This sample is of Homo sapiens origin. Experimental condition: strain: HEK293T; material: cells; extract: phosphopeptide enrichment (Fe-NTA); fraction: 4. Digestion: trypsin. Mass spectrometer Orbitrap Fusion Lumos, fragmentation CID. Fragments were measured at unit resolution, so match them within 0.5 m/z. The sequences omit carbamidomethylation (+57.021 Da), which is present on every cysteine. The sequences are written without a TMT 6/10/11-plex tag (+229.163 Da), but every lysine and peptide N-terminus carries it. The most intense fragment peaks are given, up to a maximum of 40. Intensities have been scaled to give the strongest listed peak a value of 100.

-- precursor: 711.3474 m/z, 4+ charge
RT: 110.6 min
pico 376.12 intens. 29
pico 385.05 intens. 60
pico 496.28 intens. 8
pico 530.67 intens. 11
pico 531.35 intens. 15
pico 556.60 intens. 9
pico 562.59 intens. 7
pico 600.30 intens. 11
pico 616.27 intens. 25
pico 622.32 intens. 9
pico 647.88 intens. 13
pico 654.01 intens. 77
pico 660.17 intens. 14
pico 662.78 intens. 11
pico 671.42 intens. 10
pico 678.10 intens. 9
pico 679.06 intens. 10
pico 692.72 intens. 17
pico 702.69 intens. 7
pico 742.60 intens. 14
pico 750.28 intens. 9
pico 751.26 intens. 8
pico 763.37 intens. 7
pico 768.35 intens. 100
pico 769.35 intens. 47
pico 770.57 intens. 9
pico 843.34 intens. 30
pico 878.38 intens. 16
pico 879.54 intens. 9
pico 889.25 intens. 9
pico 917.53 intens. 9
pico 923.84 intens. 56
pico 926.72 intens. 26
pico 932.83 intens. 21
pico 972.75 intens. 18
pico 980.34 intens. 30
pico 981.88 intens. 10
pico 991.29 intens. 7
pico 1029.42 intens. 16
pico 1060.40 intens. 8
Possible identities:
1) VTFGEDLS[Phospho]PEVFDESLPANTPLR: 90%
Elemental formula: C121[13C]4H194N28[15N]O44P
Mass error: -2.5 ppm
Share of listed intensity explained: 47%
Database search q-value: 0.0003
Precursor neutral mass: 2841.360 Da
Residues the ladder does not order: V1-E5, P9-V11, F12-S15, N19-T20, P21-R23
Annotated peaks:
m/z 385.05: y3
m/z 600.30: y5
m/z 616.27: b4-H2O
m/z 671.42: y6
m/z 742.60: b11++
m/z 763.37: b5
m/z 768.35: y7
m/z 769.35: y7 isotope
m/z 843.34: y15++
m/z 878.38: b6
m/z 879.54: b6 isotope
m/z 917.53: y16-H2O++
m/z 926.72: y16++
m/z 981.88: b15++
m/z 1060.40: b8-H3PO4